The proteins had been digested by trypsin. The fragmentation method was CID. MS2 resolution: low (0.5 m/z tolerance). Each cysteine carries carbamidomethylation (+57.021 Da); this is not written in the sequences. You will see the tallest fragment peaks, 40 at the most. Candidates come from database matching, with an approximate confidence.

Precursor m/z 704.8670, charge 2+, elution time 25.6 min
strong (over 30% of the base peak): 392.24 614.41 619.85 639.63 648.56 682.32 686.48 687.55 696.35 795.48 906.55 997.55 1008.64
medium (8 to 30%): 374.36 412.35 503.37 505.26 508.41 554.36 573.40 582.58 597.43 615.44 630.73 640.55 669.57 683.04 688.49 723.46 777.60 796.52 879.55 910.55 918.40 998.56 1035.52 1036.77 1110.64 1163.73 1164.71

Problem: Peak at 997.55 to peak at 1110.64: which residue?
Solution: They sit 113.09 apart, and that matches leucine or isoleucine (L/I) (residue mass 113.08).

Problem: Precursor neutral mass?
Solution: Neutral mass: 1407.719 Da; formula: (m/z − 1.00728) × 2.

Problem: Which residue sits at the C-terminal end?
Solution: Leucine or isoleucine (L/I).

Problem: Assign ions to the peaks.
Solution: 374.36 -> y_3; 412.35 -> b_4; 503.37 -> y_4; 582.58 -> b_10++; 597.43 -> b_6-NH3; 614.41 -> b_6; 615.44 -> b_6 iso1; 619.85 -> y_10++; 639.63 -> b_11++ or y_11-H2O++; 648.56 -> y_11++; 696.35 -> prec-H2O++; 795.48 -> y_6; 796.52 -> y_6 iso1; 906.55 -> b_8; 910.55 -> y_7; 997.55 -> y_8; 998.56 -> y_8 iso1; 1035.52 -> b_9; 1110.64 -> y_9; 1163.73 -> b_10; 1164.71 -> b_10 iso1

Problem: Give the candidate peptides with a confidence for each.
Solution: IGKISDYEEKNL
Estimated probability: 0.99
Other contenders: none

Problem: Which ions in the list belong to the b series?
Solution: b4, b6, b8, b9 and b10.

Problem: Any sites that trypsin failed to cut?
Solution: The count is 2, after K3 and K10.

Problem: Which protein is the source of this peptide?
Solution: Putative sugar phosphate isomerase YwlF (ywlF, P39156), residues 138 to 149.